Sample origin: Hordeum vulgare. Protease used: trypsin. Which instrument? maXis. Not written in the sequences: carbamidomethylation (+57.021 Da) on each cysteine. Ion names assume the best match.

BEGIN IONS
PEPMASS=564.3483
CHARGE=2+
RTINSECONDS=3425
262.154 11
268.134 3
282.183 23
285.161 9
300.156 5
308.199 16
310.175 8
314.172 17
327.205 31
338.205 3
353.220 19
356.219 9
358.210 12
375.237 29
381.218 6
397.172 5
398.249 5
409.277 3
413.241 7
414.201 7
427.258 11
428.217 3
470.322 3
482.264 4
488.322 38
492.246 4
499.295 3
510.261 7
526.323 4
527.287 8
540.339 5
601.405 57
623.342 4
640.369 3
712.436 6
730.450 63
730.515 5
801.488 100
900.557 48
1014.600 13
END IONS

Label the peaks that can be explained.
y2 = 262.15, y3 = 375.24, y4 = 488.32, y5 = 601.41, y6 = 730.45, y7 = 801.49, y8 = 900.56, y9 = 1014.60, b3 = 327.21, b5 = 527.29, b6 = 640.37, y3-NH3 = 358.21, y6-H2O = 712.44, y9-NH3++ = 499.30, b3-NH3 = 310.18, b4-NH3 = 381.22, b5-NH3 = 510.26, b6-NH3 = 623.34, internal VAE = 300.16, internal AEL = 314.17, internal ELL = 356.22, internal VAEL = 413.24, internal NVAE = 414.20, internal AELL = 427.26

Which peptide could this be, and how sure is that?
INVAELLLSR
ID confidence: secure
Lower-ranked matches: none

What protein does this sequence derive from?
Ribonuclease (LOC123447219, A0A8I7B6P8), residues 511 to 520.